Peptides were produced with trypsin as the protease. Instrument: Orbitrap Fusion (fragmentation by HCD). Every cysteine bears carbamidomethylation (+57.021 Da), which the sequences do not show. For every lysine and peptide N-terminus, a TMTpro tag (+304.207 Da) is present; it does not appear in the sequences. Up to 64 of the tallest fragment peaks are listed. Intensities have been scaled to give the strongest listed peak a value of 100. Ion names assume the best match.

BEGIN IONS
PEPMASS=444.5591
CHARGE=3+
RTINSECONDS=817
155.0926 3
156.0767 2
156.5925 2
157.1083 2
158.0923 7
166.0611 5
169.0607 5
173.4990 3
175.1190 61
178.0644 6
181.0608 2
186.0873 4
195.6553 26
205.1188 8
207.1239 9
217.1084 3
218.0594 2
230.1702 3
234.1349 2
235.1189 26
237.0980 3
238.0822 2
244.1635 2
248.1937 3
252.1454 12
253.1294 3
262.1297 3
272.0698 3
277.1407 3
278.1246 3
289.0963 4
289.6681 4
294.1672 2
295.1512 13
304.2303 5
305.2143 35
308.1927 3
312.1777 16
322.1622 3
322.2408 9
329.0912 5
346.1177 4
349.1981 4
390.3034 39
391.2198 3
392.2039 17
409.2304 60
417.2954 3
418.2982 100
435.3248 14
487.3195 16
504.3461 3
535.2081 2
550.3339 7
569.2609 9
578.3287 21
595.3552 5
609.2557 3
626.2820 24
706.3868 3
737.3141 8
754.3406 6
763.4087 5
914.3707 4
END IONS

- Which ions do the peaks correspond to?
  175.1190: y1+, 312.1777: y2+, 156.5925: y2++, 409.2304: y3+, 205.1188: y3++, 569.2609: y4+, 626.2820: y5+, 754.3406: y6+, 914.3707: y7+, 418.2982: b1+, 578.3287: b2+, 706.3868: b3+, 763.4087: b4+, 157.1083: y1-H2O+, 158.0923: y1-NH3+, 294.1672: y2-H2O+, 295.1512: y2-NH3+, 391.2198: y3-H2O+, 392.2039: y3-NH3+, 609.2557: y5-NH3+, 737.3141: y6-NH3+, 390.3034: a1+, 550.3339: a2+, 186.0873: internal QG, 207.1239: internal PH-CO, 218.0594: internal GC, 235.1189: internal PH, 289.0963: internal CQ, 346.1177: internal CQG, 305.2143: whole tag

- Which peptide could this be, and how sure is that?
  ICQGCPHR (99%)

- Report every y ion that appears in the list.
  y1, y2, y3, y4, y5, y6 and y7.

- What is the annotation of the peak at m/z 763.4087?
  For m/z 763.4087, the assignment is b4+: the first 4 residues (ICQG), charge 1+.

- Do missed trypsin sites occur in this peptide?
  The peptide contains none.